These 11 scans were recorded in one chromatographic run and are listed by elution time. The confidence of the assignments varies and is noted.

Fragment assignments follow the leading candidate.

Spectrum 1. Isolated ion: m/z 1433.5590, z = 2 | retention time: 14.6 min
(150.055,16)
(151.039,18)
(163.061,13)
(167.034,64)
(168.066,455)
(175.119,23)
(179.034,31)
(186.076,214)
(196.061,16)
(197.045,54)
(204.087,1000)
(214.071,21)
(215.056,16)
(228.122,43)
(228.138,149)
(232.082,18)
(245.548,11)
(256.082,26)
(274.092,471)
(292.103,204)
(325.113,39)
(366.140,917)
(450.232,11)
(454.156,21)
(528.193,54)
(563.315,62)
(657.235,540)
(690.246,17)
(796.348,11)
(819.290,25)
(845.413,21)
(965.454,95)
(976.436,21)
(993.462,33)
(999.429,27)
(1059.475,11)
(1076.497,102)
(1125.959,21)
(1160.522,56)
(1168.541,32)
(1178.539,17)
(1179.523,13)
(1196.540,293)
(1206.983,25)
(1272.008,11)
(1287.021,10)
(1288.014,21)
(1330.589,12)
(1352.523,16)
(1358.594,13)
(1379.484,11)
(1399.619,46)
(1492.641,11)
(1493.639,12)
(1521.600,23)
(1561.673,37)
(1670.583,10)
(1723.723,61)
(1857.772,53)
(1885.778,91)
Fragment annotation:
oxonium HexNAc-2H2O	168.066
y(1)	175.119
oxonium HexNAc-H2O	186.076
oxonium HexNAc	204.087
oxonium NeuAc-H2O	274.092
oxonium NeuAc	292.103
oxonium HexHexNAc	366.140
y(4)	450.232
oxonium Hex2HexNAc	528.193
y(5)	563.315
oxonium HexHexNAcNeuAc	657.235
Y0	993.462
Y1	1196.540
Y2	1399.619
Y3	1561.673
Y4	1723.723
Y5	1885.778
Matches: {"N(+1872.65)NSDISSTR": "90%"}

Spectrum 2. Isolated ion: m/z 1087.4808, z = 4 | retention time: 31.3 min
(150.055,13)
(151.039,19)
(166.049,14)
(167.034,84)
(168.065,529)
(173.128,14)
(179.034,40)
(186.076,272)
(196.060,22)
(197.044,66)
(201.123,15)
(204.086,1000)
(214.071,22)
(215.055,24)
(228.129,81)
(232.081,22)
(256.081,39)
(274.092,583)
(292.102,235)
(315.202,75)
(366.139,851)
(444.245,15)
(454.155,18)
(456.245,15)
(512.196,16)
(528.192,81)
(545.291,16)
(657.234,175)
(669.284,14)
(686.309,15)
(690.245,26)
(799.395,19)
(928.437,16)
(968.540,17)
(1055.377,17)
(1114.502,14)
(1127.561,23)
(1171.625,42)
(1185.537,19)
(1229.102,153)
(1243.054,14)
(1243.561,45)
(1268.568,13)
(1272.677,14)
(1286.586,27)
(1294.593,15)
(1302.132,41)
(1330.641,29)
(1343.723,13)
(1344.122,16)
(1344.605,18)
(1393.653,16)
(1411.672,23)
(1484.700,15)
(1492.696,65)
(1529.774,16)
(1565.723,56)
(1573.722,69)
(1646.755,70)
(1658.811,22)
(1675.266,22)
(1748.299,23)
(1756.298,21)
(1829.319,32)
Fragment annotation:
oxonium HexNAc-2H2O	168.065
oxonium HexNAc-H2O	186.076
y(2)-NH3	201.123
oxonium HexNAc	204.086
y(3)	315.202
oxonium HexHexNAc	366.139
y(4)	444.245
oxonium HexHexNAcFuc	512.196
oxonium Hex2HexNAc	528.192
y(5)	545.291
b(7)-NH3	669.284
b(7)	686.309
b(8)	799.395
b(9)	928.437
y(9)	968.540
b(11)	1114.502
Y0^2	1127.561
b(12)	1185.537
Y1^2	1229.102
b(13)-H2O	1268.568
b(13)	1286.586
Y1+Fuc^2	1302.132
Y2^2	1330.641
Y3^2	1411.672
Y4^2	1492.696
Y5^2	1573.722
Matches: {"ADGTVNQIEGEATPVNLTEPAK plus an N-glycan near 2093 Da; its composition is open": "90%"}

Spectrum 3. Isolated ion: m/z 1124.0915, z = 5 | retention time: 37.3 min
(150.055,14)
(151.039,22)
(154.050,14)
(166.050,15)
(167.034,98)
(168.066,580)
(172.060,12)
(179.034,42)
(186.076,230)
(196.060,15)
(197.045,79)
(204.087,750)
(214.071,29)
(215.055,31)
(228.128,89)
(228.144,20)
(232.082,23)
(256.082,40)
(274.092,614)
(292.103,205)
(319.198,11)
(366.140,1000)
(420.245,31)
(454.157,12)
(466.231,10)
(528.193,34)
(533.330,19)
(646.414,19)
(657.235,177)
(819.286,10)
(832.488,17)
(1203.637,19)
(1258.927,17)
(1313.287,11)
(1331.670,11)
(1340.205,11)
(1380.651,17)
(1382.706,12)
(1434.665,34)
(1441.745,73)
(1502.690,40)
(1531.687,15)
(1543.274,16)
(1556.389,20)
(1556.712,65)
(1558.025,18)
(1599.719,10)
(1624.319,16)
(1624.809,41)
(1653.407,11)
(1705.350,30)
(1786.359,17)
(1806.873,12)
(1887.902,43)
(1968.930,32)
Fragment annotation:
oxonium HexNAc-2H2O	168.066
oxonium HexNAc-H2O	186.076
oxonium HexNAc	204.087
oxonium NeuAc-H2O	274.092
oxonium NeuAc	292.103
y(3)	319.198
oxonium HexHexNAc	366.140
y(4)	420.245
oxonium Hex2HexNAc	528.193
y(5)	533.330
y(6)	646.414
oxonium HexHexNAcNeuAc	657.235
y(7)	832.488
y(10)	1203.637
Y0^2	1340.205
Y1^2	1441.745
Y2^2	1543.274
Y3^2	1624.319
Y3^2 M+1	1624.809
Y5^2	1786.359
Matches: {"MVSHHN(+2935.04)LTTGATLINEQWLLTTAK at M+2": "90%"}

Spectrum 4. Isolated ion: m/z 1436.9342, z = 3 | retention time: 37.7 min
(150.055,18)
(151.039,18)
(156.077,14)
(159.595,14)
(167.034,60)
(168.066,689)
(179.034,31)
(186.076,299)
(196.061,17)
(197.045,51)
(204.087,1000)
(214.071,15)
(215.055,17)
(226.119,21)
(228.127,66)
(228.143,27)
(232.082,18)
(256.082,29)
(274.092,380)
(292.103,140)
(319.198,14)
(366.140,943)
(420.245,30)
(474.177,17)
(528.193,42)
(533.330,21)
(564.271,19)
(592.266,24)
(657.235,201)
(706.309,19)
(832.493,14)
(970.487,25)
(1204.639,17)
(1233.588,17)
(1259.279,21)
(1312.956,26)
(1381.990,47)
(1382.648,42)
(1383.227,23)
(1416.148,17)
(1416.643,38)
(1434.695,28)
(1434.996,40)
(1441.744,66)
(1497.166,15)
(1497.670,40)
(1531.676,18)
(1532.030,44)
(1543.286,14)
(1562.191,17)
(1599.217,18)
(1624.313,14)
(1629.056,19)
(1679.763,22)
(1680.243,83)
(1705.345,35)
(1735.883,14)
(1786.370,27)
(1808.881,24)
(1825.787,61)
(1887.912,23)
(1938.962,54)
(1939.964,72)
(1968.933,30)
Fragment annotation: none
Matches: no peptide assigned

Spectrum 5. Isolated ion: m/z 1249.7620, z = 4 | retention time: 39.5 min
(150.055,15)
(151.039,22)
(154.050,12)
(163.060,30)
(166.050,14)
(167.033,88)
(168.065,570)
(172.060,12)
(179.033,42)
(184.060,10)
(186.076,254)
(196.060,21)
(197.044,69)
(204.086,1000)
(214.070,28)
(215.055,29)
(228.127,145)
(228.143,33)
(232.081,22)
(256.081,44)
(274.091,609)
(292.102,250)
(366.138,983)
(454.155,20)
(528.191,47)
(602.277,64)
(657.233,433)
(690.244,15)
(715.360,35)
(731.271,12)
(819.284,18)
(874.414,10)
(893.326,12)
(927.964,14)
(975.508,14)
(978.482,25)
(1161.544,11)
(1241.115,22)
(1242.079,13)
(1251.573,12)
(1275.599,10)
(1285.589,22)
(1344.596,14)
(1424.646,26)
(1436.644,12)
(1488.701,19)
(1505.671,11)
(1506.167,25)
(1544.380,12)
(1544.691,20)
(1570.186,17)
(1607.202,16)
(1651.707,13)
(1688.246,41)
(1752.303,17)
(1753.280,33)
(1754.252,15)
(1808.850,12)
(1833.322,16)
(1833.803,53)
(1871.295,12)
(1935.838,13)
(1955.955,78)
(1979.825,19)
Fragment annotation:
oxonium HexNAc-2H2O	168.065
oxonium HexNAc-H2O	186.076
oxonium HexNAc	204.086
oxonium NeuAc-H2O	274.091
oxonium NeuAc	292.102
oxonium HexHexNAc	366.138
oxonium Hex2HexNAc	528.191
y(5)	602.277
oxonium HexHexNAcNeuAc	657.233
y(6)	715.360
y(8)	975.508
Y1^2	978.482
Y4^2	1242.079
Y1	1955.955
Matches: {"YTGNASALFILPDQDK carrying about 3243 Da of N-glycan of unsettled composition": "90%"}

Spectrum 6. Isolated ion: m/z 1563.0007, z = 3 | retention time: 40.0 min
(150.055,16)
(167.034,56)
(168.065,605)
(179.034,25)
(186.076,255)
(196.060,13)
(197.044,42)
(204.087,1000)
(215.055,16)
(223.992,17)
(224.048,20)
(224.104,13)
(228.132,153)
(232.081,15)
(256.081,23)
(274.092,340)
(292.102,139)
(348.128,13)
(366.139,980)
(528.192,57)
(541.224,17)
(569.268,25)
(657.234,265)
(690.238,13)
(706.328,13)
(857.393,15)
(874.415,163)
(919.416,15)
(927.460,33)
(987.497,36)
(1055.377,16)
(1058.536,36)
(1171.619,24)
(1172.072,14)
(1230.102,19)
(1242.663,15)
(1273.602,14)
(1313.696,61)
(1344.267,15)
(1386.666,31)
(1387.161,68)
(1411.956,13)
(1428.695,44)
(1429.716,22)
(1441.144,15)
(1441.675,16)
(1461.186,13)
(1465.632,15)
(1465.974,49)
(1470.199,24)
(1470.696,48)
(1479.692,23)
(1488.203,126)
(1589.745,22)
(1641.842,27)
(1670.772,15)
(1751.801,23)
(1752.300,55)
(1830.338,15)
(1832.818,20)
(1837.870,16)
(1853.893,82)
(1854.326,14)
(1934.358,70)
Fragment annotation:
oxonium HexNAc-2H2O	168.065
oxonium HexNAc-H2O	186.076
oxonium HexNAc	204.087
b(2)	228.132
oxonium NeuAc-H2O	274.092
oxonium NeuAc	292.102
oxonium HexHexNAc	366.139
oxonium Hex2HexNAc	528.192
PDNVD internal	541.224
y(5)	569.268
oxonium HexHexNAcNeuAc	657.234
y(6)	706.328
y(8)-NH3	857.393
y(8)	874.415
b(9)	919.416
y(18)^2	927.460
y(9)	987.497
y(10)	1058.536
y(11)	1171.619
y(23)^2	1172.072
y(12)	1242.663
y(13)	1313.696
Y0^2	1386.666
Y0^2 M+1	1387.161
Y1^2	1488.203
Y2^2	1589.745
y(16)	1641.842
Y3^2	1670.772
Y4^2	1751.801
Y4^2 M+1	1752.300
Y5^2	1832.818
Matches: {"N(+1913.68)ISDGFDGIPDNVDAALALPAHSYSGR at M+1": "90%"}

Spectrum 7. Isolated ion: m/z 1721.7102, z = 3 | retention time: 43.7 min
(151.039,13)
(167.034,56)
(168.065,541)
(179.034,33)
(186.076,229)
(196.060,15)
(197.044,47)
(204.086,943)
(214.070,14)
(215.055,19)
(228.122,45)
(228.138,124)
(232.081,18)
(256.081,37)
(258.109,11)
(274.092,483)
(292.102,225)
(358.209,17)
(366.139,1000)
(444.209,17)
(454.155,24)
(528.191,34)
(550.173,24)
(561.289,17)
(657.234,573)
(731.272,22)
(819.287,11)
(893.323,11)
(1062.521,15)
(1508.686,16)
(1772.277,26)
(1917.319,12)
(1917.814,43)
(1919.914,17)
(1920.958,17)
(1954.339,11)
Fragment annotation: none
Matches: unassigned

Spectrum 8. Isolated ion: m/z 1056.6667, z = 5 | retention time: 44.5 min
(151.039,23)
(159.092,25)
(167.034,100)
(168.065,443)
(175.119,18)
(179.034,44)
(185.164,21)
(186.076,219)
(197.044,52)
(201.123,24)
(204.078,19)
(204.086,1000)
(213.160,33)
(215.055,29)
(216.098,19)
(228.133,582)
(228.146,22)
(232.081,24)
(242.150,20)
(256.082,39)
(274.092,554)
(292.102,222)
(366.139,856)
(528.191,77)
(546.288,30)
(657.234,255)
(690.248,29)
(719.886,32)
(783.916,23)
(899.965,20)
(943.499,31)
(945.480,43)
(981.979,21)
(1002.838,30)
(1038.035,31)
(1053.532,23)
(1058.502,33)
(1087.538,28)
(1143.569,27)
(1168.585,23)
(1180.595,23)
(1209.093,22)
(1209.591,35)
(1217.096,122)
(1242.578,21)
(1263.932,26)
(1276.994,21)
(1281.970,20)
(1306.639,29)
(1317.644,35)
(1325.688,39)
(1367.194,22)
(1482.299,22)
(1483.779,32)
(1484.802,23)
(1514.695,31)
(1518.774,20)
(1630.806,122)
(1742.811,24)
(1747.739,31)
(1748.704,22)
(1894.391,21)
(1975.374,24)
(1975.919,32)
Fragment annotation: none
Matches: unassigned

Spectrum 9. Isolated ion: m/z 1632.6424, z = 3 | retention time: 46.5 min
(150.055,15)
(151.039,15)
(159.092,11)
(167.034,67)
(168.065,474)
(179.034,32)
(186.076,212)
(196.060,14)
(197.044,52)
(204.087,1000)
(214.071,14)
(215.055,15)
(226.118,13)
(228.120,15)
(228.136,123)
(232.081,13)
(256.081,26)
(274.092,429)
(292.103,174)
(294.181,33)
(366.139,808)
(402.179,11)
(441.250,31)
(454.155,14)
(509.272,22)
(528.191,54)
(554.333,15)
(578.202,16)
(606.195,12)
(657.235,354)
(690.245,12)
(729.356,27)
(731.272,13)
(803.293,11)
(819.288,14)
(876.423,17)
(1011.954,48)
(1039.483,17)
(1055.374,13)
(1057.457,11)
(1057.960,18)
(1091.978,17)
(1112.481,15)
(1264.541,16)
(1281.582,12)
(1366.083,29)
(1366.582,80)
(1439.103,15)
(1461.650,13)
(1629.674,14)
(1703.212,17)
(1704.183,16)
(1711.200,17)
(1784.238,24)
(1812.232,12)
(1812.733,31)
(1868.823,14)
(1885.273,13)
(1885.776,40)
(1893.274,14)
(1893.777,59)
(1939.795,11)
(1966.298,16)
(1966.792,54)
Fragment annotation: none
Matches: no confident match

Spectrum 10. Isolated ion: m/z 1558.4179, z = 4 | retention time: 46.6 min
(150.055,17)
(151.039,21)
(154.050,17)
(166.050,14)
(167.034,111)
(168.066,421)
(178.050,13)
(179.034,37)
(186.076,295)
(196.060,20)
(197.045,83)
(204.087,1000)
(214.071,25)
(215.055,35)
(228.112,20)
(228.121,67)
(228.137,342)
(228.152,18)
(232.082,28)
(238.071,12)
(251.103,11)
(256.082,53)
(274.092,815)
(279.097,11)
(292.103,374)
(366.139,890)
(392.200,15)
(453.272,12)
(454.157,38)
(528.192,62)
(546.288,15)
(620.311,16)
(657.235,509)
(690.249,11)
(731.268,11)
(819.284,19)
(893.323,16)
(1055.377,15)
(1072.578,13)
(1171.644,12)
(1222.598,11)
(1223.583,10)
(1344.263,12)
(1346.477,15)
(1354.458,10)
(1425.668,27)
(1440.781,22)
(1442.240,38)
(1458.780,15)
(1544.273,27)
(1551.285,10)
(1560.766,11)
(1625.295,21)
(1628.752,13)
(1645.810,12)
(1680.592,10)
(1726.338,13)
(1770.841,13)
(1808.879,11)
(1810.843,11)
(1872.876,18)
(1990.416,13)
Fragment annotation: none
Matches: not identified

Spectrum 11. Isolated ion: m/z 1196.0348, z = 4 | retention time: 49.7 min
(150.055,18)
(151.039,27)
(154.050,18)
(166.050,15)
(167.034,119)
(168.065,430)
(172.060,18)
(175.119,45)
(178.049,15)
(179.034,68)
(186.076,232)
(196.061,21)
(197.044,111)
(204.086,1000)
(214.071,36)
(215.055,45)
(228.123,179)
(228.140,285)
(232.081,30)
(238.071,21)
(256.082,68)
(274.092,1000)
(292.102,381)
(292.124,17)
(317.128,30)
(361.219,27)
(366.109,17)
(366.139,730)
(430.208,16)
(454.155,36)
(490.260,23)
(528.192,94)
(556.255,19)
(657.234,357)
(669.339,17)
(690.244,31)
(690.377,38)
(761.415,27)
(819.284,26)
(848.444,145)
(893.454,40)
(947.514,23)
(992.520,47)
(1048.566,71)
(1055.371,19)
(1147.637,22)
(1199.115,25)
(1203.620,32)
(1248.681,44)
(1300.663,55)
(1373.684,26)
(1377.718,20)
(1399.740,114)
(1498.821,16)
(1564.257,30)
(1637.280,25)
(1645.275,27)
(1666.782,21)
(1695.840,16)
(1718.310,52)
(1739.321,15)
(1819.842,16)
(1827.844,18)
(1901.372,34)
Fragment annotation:
oxonium HexNAc-2H2O	168.065
y(1)	175.119
oxonium HexNAc-H2O	186.076
oxonium HexNAc	204.086
oxonium NeuAc-H2O	274.092
oxonium NeuAc	292.102
b(3)	317.128
y(3)	361.219
oxonium HexHexNAc	366.139
b(4)	430.208
y(4)	490.260
oxonium Hex2HexNAc	528.192
oxonium HexHexNAcNeuAc	657.234
y(6)	690.377
y(7)	761.415
y(8)	848.444
y(9)	947.514
y(10)	1048.566
y(11)	1147.637
Y0^2	1199.115
y(12)	1248.681
Y1^2	1300.663
Y1+Fuc^2	1373.684
y(13)	1377.718
Y4^2	1564.257
Y5^2	1645.275
Matches: {"GC(+57.02)VLLSYLNETVTVSASLESVR plus an N-glycan near 2384 Da; its composition is open": "90%"}

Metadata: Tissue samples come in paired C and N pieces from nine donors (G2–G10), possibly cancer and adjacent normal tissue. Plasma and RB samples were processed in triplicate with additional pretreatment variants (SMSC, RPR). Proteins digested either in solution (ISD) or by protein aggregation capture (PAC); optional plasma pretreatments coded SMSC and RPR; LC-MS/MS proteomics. Sample conditions: material: serum. The digest was prepared with trypsin. MS2 fragmentation method: HCD.